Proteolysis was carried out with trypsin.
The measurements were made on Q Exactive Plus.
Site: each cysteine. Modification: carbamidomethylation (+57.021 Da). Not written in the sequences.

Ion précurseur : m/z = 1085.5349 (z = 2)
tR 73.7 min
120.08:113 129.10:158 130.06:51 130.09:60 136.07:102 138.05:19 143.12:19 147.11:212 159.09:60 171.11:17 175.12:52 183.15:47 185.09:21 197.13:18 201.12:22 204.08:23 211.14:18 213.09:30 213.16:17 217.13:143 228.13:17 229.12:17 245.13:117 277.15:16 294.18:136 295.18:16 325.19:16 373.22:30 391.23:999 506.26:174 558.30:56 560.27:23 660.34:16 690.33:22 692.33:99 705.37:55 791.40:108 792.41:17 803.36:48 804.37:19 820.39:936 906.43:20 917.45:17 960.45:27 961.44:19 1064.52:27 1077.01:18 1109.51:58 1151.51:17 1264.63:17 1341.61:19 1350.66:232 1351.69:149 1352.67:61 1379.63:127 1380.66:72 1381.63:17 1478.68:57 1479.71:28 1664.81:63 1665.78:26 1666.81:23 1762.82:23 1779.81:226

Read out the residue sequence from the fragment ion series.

The precursor's neutral mass is 2169.055 Da, given m/z 1085.5349 and charge 2+.

y series | from C-terminus | start H2O + H+ (19.018):
y1 147.11: +128.09 = K
y2 294.18: +147.07 = F
y3 391.23: +97.05 = P
y4 506.26: +115.03 = D
y5 692.33: +186.07 = W
y6 791.40: +99.07 = V
y7 906.43: +115.03 = D
y? 1350.66: +444.23 = an unread stretch
Beyond the last y ion, up to the whole peptide (MH+): 819.40 = an unread stretch

With a proton (1.007) as the starting point, the b ladder from the N-terminus reads:
b? 558.30: +557.29 = an unread stretch
b? 705.37: +147.07 = F
b? 820.39: +115.02 = D
b? 917.45: +97.06 = P
b? 1064.52: +147.07 = F
b? 1264.63: +200.11 = a gap (could be L/I + S, or T + V, in either order)
b? 1664.81: +400.18 = an unread stretch

Together the steps give [557.29 Da]FDPF[200.11 Da]DVWDPFK, with each open stretch written as its mass.

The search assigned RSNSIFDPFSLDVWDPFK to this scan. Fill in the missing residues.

557.29 = RSNSI (calculated 557.292)
200.11 = SL (calculated 200.116)
Whole peptide: calculated 2169.053 Da, measured 2169.055.

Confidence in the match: high
Annotated peaks: 391.23 is y3; 820.39 is b7; 1350.66 is y11; 1779.81 is b15; 147.11 is y1; 506.26 is y4; 129.10 is y1-H2O; 217.13 is int(PF-CO); 294.18 is y2; 245.13 is int(PF); 120.08 is imm. F; 791.40 is y6; 692.33 is y5; 1664.81 is b14; 159.09 is imm. W; 130.09 is y1-NH3; 558.30 is b5; 705.37 is b6; 803.36 is b7-NH3; 373.22 is y3-H2O; 213.09 is int(DP); 1064.52 is b9; 560.27 is int(PFSLD); 1762.82 is b15-NH3; 201.12 is int(SI); 690.33 is b12 2+; 185.09 is int(DP-CO); 906.43 is y7; 1077.01 is p-NH3 2+; 229.12 is int(LD); 1264.63 is b11; 917.45 is b8; 277.15 is y2-NH3